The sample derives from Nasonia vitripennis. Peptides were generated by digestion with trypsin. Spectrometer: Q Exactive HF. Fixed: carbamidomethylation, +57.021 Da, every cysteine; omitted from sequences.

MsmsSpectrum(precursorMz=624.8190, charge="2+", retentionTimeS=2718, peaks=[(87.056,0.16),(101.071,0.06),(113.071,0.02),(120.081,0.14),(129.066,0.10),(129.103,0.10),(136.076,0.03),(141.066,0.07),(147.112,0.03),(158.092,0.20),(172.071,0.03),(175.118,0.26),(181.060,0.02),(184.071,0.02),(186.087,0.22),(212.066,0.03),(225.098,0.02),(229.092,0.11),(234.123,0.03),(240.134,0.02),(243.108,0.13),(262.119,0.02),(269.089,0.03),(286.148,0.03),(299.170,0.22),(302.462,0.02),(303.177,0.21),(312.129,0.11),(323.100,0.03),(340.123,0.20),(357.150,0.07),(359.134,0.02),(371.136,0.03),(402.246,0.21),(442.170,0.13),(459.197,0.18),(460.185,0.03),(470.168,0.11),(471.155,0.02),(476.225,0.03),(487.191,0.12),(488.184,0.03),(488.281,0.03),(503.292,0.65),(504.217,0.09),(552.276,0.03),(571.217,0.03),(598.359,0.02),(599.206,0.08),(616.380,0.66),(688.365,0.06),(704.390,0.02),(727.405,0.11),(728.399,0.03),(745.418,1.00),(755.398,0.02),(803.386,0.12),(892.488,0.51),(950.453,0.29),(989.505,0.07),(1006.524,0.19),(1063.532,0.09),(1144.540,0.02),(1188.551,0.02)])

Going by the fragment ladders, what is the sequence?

The neutral mass calculated from the precursor m/z 624.8190 and charge 2+ is 1247.623 Da.

y ladder (C-terminus first), start = water + proton (19.018):
y1 175.118: +156.100 = R
y2 303.177: +128.059 = Q
y3 402.246: +99.069 = V
y4 503.292: +101.046 = T
y5 616.380: +113.088 = L/I
y6 745.418: +129.038 = E
y7 892.488: +147.070 = F
y8 1006.524: +114.036 = N
Last y ion to MH+: 242.11 = a gap that fits E + L/I, or N + Q (order open)

With a proton (1.007) as the starting point, the b ladder from the N-terminus reads:
b(n) 129.066: +128.059 = a gap that fits Q, or A + G (order open)
b(n) 243.108: +114.042 = N
b(n) 357.150: +114.042 = N
b(n) 504.217: +147.067 = F

Putting the steps together: {128.059}NNFELTVQR. This is not a full sequence. L stands for leucine or isoleucine, which have the same mass.

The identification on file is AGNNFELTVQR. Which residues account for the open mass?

128.059: AG, 128.059 by calculation
The whole peptide comes to 1247.626 Da, against 1247.623 measured.

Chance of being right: 99%
Assignments: 175.12 -> y1, 303.18 -> y2, 402.25 -> y3, 503.29 -> y4, 616.38 -> y5, 745.42 -> y6, 892.49 -> y7, 1006.52 -> y8, 129.07 -> b2, 243.11 -> b3, 357.15 -> b4, 504.22 -> b5, 158.09 -> y1-17, 286.15 -> y2-17, 598.36 -> y5-18, 727.41 -> y6-18, 728.40 -> y6-17, 989.51 -> y8-17, 552.28 -> y9-17^2, 225.10 -> b3-18, 340.12 -> b4-17, 487.19 -> b5-17, 101.07 -> a2, 476.23 -> a5, 172.07 -> int(GN), 229.09 -> int(NN), 234.12 -> int(NF-28), 262.12 -> int(NF), 87.06 -> Imm-N, 120.08 -> Imm-F